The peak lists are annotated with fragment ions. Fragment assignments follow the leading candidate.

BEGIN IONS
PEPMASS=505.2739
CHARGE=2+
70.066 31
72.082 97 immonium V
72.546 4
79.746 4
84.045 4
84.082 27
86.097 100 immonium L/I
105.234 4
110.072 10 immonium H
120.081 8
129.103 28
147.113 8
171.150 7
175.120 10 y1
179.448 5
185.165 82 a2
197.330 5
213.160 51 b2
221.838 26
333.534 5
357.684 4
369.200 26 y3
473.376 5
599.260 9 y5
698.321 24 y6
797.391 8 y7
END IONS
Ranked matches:
1. VLVVS[+27.9949]DHGR (confidence 90%)
Chemical formula: C43H72N14O14; Share of listed intensity explained: 70%; Backbone bonds with an ion: 5 of 8; From protein: Translation elongation factor IF5A C-terminal domain-containing protein (SMACR_01601, A0A8S8ZZ67); Position in protein: 154-162; Residues the ladder does not order: V1-L2, S5-D6, H7-G8

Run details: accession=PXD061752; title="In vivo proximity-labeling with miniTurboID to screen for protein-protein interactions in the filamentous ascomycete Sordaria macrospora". Source organism: Sordaria macrospora. Sample conditions: material: mycelium, biotin affinity-enriched proteins; medium: Biomalt maize medium. Protein digestion was performed with trypsin. Analysis was carried out on Q Exactive HF. Charge deconvolution was applied to those fragments whose charge was readable.